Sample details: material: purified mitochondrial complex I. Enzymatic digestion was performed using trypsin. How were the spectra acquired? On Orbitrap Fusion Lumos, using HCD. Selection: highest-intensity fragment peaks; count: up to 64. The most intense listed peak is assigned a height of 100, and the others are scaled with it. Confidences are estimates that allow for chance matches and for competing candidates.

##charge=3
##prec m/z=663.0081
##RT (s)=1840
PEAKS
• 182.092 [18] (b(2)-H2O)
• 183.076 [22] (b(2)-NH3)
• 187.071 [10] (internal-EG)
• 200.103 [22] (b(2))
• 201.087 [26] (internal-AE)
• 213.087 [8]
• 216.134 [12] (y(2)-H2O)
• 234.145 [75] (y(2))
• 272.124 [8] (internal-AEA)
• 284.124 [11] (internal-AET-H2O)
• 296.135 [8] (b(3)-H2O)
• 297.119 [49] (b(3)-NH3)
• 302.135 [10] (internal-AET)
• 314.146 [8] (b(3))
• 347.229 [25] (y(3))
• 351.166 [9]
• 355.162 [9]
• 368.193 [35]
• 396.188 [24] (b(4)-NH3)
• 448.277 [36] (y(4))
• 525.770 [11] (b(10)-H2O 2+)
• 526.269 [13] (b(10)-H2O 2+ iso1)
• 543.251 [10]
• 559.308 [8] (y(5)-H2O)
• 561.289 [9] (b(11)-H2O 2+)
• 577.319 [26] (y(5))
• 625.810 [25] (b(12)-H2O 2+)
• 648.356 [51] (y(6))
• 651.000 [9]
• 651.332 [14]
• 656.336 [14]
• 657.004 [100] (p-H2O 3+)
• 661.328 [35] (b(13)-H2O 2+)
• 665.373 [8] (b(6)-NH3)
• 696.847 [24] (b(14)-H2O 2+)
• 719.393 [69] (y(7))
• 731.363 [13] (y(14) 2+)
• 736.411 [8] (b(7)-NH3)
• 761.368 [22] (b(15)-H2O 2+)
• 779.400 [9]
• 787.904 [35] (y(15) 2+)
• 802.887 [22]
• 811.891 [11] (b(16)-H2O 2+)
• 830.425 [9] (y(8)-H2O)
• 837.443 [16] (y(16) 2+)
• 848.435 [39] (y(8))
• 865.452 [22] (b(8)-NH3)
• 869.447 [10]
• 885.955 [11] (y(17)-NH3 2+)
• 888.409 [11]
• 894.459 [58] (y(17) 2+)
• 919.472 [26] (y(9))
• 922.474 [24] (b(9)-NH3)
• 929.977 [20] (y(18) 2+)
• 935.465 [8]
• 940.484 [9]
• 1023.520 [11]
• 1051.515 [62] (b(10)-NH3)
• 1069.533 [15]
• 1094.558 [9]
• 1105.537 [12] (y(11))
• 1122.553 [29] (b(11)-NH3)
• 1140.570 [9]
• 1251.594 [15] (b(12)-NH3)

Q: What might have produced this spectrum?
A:
1. QANVIRAEGEAEAAETISK 99%

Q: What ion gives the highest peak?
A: m/z 657.004 = p-H2O 3+; the whole peptide after loss of water.

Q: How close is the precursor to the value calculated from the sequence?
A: m/z (calc) = 663.0079; error = +0.3 ppm.

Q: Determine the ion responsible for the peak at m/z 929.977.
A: Peak m/z 929.977 -> y(18) 2+: the last 18 residues (ANVIRAEGEAEAAETISK), charge 2+.

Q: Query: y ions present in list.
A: y2, y3, y4, y5, y6, y7, y8, y9, y11, y14, y15, y16, y17 and y18.